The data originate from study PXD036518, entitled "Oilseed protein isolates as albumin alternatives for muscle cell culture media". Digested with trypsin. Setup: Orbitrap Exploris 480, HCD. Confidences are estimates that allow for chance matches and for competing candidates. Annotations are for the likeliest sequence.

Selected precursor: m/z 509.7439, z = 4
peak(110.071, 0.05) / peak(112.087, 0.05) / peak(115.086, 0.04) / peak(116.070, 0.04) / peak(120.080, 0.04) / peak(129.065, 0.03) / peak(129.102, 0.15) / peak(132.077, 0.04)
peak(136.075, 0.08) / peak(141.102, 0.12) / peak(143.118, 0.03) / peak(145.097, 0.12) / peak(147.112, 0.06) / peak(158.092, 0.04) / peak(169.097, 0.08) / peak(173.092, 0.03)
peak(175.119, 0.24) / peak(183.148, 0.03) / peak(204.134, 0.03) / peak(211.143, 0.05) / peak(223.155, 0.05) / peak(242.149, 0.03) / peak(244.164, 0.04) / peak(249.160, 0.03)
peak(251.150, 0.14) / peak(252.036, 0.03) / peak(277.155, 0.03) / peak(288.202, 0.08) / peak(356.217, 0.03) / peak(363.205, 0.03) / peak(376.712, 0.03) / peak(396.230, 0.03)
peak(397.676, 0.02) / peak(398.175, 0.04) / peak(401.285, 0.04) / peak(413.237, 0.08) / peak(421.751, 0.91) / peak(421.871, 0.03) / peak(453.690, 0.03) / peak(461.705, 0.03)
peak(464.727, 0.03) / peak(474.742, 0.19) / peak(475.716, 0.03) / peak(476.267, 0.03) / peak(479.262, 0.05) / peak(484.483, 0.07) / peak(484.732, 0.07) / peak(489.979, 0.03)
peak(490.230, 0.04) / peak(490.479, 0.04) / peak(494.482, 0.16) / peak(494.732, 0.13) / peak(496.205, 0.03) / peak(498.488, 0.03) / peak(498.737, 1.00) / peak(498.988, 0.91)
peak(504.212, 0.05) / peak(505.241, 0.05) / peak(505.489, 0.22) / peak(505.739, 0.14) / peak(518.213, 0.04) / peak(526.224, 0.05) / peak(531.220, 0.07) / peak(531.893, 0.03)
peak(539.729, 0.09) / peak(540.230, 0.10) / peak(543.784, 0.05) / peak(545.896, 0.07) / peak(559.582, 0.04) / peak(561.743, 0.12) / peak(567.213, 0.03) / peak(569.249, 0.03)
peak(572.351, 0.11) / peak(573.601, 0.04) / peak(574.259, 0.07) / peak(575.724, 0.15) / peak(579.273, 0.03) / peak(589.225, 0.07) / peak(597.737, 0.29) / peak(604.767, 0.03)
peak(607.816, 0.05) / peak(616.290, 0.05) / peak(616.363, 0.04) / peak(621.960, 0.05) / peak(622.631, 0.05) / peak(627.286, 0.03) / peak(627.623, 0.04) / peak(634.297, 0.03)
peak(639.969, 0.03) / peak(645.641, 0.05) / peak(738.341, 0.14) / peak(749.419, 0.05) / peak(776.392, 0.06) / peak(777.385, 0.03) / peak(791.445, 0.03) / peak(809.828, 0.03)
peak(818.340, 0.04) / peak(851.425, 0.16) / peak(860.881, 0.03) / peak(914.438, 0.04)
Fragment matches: nothing assigned
Candidates: no peptide assigned